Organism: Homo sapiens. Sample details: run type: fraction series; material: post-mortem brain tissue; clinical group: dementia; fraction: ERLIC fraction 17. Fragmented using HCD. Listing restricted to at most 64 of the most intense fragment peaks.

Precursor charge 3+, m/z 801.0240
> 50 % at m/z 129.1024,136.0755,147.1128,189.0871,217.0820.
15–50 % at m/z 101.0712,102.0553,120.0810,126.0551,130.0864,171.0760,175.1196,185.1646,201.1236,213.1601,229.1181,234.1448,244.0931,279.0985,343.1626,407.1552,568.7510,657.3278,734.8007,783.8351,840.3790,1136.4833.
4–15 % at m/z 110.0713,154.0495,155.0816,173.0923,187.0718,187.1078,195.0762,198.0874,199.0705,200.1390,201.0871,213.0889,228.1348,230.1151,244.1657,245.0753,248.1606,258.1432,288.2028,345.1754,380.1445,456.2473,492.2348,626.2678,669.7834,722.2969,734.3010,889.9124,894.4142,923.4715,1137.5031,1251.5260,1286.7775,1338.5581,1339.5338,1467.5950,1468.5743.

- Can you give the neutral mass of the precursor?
  M = (m/z − 1.00728) × 3 = 2400.050 Da.

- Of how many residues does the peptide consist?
  20 residues in total.

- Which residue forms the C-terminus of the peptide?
  K, lysine.

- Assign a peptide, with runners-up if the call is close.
  SEYDQVLVESDNENRMEESK (99%)

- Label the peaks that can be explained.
  * 136.0755 = imm. Y
* 217.0820 = b2
* 189.0871 = a2
* 129.1024 = y1-H2O
* 147.1128 = y1
* 234.1448 = y2
* 407.1552 = YDQ internal
* 840.3790 = y14++
* 102.0553 = imm. E
* 213.1601 = VL internal
* 783.8351 = y13++
* 244.0931 = DQ internal
* 185.1646 = VL-CO internal
* 201.1236 = VE-CO internal
* 568.7510 = y9++
* 130.0864 = y1-NH3
* 101.0712 = imm. Q
* 343.1626 = DQV internal
* 229.1181 = VE internal
* 734.8007 = y12++ iso1
* 279.0985 = YD internal
* 734.3010 = y12++
* 1338.5581 = y11
* 1467.5950 = y12
* 669.7834 = y11++
* 199.0705 = b2-H2O
* 173.0923 = y3-H2O++
* 1251.5260 = y10
* 200.1390 = QV-CO internal
* 228.1348 = QV internal
* 626.2678 = y10++
* 722.2969 = b6
* 456.2473 = DQVL internal
* 492.2348 = y4
* 380.1445 = b3
* 345.1754 = y3-H2O